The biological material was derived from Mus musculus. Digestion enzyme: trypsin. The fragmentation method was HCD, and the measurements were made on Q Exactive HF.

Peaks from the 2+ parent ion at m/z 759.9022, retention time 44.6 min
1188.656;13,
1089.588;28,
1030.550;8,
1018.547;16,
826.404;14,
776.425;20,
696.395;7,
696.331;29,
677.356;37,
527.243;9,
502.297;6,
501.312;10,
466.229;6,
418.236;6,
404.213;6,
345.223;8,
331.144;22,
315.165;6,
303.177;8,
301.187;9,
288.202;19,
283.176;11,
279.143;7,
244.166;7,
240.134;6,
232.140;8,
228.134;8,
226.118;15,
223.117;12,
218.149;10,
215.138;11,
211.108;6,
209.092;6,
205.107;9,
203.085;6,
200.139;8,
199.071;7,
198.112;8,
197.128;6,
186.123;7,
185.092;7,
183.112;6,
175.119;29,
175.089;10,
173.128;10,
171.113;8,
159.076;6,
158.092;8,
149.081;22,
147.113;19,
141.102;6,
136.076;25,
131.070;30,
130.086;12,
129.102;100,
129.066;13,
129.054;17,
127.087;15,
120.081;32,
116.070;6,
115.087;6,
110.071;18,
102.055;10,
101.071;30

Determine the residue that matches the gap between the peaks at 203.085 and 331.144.
The two peaks differ by 128.059; this matches glutamine (Q), residue mass 128.059.

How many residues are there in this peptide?
Residues: 14.

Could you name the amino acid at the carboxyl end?
Residue: arginine (R).

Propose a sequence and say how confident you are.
{"AMQVAK(+114.03)VSTASVGR": "90%"}

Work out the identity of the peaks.
101.071 → immonium Q
158.092 → y1-NH3+
175.089 → a2+
175.119 → y1+
203.085 → b2+
232.140 → y2+
315.165 → internal ASVG
331.144 → b3+
418.236 → y4+
677.356 → y7+
776.425 → y8+
1018.547 → y9+
1089.588 → y10+
1188.656 → y11+

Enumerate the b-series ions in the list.
b2 and b3.

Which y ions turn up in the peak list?
y1, y2, y4, y7, y8, y9, y10 and y11.

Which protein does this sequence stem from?
Ribosome biogenesis regulatory protein homolog (Rrs1, Q9CYH6), residues 221 to 234.